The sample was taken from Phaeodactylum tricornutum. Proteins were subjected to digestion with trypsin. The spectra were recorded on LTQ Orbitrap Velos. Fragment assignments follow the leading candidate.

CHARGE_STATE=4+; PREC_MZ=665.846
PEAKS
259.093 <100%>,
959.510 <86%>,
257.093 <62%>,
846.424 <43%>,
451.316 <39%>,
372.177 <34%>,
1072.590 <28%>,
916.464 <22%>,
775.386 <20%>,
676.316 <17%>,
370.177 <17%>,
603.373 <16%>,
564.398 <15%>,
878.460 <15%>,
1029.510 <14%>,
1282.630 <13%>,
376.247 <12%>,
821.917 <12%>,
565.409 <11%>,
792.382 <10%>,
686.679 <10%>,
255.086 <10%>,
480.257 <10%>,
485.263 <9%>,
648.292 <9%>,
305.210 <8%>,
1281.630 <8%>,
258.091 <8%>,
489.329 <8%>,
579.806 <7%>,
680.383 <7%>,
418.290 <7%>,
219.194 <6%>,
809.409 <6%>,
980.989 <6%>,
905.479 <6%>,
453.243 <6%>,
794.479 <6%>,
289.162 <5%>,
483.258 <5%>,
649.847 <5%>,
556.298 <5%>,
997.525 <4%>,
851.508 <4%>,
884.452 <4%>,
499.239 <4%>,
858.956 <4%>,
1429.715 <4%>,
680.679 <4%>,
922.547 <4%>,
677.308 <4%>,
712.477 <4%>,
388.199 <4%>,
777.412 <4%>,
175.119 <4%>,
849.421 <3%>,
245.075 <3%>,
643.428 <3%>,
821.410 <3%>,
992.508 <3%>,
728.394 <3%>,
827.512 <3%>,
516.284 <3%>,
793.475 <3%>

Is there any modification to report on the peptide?
Yes, namely an iTRAQ 8-plex tag on the N-terminus and oxidation on M17.

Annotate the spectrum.
y1 (175.119), y6 (792.382), y7 (905.479), y7++ (453.243), y14++ (809.409), y15++ (858.956), y16++ (916.464), y17++ (980.989), y18++ (1029.510), y18+++ (686.679), b1 (376.247), b2 (489.329), b3 (603.373), b13++ (821.917), b14++ (878.460), b16++ (992.508), y6-CH4SO (728.394), y9-NH3 (1072.590), b12-H2O++ (777.412), prec-CH4SO++++ (649.847), intact tag (305.210)

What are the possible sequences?
[iTRAQ8plex]-AINPEDVGERGEAILDM[Oxidation]LEIR (0.99)

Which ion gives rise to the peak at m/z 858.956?
m/z 858.956 corresponds to y15++, i.e. the last 15 residues (VGERGEAILDMLEIR), charge 2+.

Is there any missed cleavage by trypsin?
Yes; the enzyme missed 1, after R10.